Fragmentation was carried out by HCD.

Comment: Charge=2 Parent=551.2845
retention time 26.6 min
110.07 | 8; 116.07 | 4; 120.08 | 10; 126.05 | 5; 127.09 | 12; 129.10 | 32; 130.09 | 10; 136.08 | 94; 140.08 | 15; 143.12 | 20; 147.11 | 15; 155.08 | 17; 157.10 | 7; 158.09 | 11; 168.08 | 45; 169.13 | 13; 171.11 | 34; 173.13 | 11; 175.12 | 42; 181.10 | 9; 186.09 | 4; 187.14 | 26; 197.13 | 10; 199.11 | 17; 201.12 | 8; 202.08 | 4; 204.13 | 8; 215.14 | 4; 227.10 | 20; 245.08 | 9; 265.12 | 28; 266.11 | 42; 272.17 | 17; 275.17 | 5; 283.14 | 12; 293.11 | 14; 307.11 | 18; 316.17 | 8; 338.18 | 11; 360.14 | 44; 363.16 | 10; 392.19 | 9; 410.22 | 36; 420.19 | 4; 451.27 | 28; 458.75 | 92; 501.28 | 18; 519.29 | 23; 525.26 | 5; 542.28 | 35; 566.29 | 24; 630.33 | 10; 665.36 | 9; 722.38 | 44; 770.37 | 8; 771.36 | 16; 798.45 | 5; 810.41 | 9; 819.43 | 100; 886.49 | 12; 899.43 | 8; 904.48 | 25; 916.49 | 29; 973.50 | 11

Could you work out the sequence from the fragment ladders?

The precursor sits at m/z 551.2845 with charge 2+, so the neutral mass is 1100.554 Da.

Starting from water plus a proton (19.018), the y series reads from the C-terminus:
y1 175.12: +156.10 = R
y2 338.18: +163.06 = Y
y3 451.27: +113.09 = L/I
y4 566.29: +115.02 = D
y5 665.36: +99.07 = V
y6 722.38: +57.02 = G
y7 819.43: +97.05 = P
y8 916.49: +97.06 = P
y9 973.50: +57.01 = G
End of the y ladder to MH+: 128.06 = Q

b ions: N-terminus first, starting mass one proton (1.007):
b2 186.09: +185.08 = a gap that could be A + N, or G + Q
b3 283.14: +97.05 = P

The spectrum matches QGPPGVDLYR, whose calculated mass is 1100.561 Da. The mass differences alone cannot distinguish L from I.

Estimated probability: 90%
Peak assignments:
127.09 internal GP-CO
129.10 internal GV-CO
136.08 Y immonium
155.08 internal GP
157.10 internal GV
158.09 a_2+
168.08 b_2-H2O+
175.12 y_1+
186.09 b_2+
266.11 b_3-NH3+
283.14 b_3+
338.18 y_2+
363.16 b_4-NH3+
410.22 y_7++
420.19 b_5-NH3+
451.27 y_3+
458.75 y_8++
542.28 prec-H2O++
566.29 y_4+
665.36 y_5+
722.38 y_6+
819.43 y_7+
916.49 y_8+
973.50 y_9+